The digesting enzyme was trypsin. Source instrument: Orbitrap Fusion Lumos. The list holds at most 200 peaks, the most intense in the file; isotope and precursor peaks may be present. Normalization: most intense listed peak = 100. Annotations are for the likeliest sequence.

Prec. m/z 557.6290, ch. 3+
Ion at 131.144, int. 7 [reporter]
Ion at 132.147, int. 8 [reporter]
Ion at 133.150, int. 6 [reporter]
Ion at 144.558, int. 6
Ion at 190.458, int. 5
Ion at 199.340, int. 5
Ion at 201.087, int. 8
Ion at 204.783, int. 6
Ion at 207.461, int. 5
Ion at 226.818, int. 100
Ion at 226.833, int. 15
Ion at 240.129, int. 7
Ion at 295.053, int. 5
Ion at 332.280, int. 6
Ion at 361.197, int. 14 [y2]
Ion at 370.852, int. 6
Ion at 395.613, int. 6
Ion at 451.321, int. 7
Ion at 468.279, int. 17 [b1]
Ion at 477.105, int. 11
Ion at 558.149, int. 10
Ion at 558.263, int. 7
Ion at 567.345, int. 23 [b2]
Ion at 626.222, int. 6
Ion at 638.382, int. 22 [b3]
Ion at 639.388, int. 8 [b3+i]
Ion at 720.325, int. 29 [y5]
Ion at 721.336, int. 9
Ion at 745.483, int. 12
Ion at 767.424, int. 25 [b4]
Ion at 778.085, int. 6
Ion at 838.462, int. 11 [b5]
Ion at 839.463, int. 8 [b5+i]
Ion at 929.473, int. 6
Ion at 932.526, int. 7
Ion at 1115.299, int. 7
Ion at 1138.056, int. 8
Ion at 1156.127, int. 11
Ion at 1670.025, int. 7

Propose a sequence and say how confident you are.
[TMTpro]-YVAEAITEEWR (0.99)

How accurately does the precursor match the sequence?
The mass error is +0.9 ppm, as the calculated m/z is 557.6285.

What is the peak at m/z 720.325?
It is y5 at m/z 720.325: the last 5 residues (TEEWR), charge 1+.

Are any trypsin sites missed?
Missed sites: 0.